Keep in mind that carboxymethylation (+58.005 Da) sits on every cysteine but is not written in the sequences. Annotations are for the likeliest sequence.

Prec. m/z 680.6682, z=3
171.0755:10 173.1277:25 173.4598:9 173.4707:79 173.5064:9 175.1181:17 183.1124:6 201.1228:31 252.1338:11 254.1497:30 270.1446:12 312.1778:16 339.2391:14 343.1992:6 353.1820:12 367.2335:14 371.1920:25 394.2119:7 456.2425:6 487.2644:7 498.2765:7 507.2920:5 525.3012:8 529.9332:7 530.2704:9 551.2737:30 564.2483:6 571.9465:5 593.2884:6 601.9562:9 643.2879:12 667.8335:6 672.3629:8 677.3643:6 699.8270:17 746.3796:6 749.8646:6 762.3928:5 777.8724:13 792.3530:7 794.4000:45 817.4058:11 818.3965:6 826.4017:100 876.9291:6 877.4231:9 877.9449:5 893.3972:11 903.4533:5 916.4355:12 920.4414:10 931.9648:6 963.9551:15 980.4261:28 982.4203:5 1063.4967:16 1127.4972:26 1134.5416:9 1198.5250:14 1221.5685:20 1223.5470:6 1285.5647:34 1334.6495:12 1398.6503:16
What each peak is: 175.1181 [y1] | 312.1778 [y2] | 498.2765 [y4] | 792.3530 [y6] | 893.3972 [y7] | 980.4261 [y8] | 1127.4972 [y9] | 564.2483 [y9(2+)] | 1198.5250 [y10] | 1285.5647 [y11] | 643.2879 [y11(2+)] | 1398.6503 [y12] | 699.8270 [y12(2+)] | 777.8724 [y14(2+)] | 826.4017 [y15(2+)] | 876.9291 [y16(2+)] | 920.4414 [y17(2+)] | 963.9551 [y18(2+)] | 201.1228 [b2] | 916.4355 [y8-64] | 1063.4967 [y9-64] | 1134.5416 [y10-64] | 1221.5685 [y11-64] | 1334.6495 [y12-64] | 667.8335 [y12-64(2+)] | 794.4000 [y15-64(2+)] | 183.1124 [b2-18] | 270.1446 [b3-18] | 371.1920 [b4-18] | 173.1277 [a2] | 254.1497 [int. PGV] | 367.2335 [int. PGVI] | 525.3012 [int. PGVISA] | 877.4231 [y16(2+) 13C]
Peptide: LSSTPGVISAFSTM[Oxidation]M[Oxidation]SVHR
ID confidence: 99%
Theoretical neutral mass: 2038.9816 Da
Precursor error: +0.6 ppm
Bond coverage: 15 of 18
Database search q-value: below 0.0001
Measured neutral mass: 2038.983 Da

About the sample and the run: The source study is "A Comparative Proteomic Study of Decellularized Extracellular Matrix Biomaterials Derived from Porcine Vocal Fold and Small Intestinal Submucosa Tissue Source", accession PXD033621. The sample under study is from Sus scrofa. Recorded for this sample: material: vocal fold; treatment: native (not decellularized). Enzyme: trypsin. The measurements were made on Orbitrap Fusion.